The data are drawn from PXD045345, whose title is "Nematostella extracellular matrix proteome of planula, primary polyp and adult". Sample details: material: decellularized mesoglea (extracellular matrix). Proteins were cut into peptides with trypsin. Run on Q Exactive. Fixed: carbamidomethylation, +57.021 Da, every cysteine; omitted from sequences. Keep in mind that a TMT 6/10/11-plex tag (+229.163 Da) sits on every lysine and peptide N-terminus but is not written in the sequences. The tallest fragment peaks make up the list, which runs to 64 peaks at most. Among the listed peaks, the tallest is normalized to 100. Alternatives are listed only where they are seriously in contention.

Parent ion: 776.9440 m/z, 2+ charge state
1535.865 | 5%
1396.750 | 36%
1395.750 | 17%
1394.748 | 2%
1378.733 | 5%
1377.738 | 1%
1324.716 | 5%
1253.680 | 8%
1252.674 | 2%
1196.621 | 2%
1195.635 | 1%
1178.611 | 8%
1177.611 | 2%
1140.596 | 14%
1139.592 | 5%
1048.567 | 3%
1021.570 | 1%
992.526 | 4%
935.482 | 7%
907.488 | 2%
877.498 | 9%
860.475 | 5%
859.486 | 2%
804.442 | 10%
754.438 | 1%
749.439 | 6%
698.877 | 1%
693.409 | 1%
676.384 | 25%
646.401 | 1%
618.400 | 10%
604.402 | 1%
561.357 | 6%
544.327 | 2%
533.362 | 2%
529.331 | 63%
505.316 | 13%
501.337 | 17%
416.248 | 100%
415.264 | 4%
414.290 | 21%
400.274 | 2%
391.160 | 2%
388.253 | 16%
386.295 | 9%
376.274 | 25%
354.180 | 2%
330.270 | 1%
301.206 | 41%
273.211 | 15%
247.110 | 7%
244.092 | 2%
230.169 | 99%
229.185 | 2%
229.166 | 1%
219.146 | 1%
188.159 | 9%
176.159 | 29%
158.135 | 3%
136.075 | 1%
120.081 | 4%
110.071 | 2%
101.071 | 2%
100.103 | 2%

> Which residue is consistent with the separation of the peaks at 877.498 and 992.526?
The peaks are 115.028 apart, matching aspartate (D) with residue mass 115.027.

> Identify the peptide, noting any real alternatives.
AIFDQMLEK (confidence 0.99)

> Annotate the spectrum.
immonium Q (101.07), immonium F (120.08), intact tag (230.17), a1 (273.21), b1 (301.21), y1 (376.27), a2 (386.30), FDQ internal (391.16), b2 (414.29), y2 (505.32), a3 (533.36), b3 (561.36), y3 (618.40), b4 (676.38), y4 (749.44), b5 (804.44), y5-H2O (859.49), y5-NH3 (860.48), y5 (877.50), a6 (907.49), b6 (935.48), y6 (992.53), b7 (1048.57), y7 (1139.59), b8 (1177.61), y8 (1252.67)

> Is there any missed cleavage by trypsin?
No, none.